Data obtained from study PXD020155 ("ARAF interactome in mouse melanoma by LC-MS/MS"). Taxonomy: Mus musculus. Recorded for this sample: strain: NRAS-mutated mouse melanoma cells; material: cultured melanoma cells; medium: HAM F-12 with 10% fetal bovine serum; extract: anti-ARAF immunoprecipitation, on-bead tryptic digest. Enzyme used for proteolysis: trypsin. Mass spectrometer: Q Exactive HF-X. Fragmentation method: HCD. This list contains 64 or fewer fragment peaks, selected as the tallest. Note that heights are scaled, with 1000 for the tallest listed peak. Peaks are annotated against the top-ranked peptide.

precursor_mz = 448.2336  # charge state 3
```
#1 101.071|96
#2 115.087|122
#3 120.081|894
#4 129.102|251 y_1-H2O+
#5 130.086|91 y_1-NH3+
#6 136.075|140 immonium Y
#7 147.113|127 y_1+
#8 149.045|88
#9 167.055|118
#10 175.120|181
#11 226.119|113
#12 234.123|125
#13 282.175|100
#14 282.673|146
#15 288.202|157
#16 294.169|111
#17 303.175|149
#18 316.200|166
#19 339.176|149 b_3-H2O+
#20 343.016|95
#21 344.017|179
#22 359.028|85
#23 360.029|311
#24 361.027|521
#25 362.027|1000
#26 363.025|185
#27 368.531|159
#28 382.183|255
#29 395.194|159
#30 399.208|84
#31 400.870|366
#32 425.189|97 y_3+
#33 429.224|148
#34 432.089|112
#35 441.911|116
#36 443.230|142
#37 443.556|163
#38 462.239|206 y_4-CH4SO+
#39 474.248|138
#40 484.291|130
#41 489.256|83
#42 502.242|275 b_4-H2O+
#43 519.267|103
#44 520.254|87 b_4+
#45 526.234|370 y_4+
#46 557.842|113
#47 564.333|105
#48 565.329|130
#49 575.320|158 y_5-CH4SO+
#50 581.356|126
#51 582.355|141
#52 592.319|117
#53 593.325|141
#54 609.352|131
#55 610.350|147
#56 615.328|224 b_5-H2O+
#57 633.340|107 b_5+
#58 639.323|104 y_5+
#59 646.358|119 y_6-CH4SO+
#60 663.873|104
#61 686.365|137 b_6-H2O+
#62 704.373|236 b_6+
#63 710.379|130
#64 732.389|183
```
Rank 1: EARYIAITMM(+15.99)K (confidence 55%) / EARYIAITM(+15.99)MK (confidence 40%)
Protein match: E3 ubiquitin-protein ligase MYCBP2 (Mycbp2, Q7TPH6)
Location: 2362-2372
Measured neutral mass: 1341.679 Da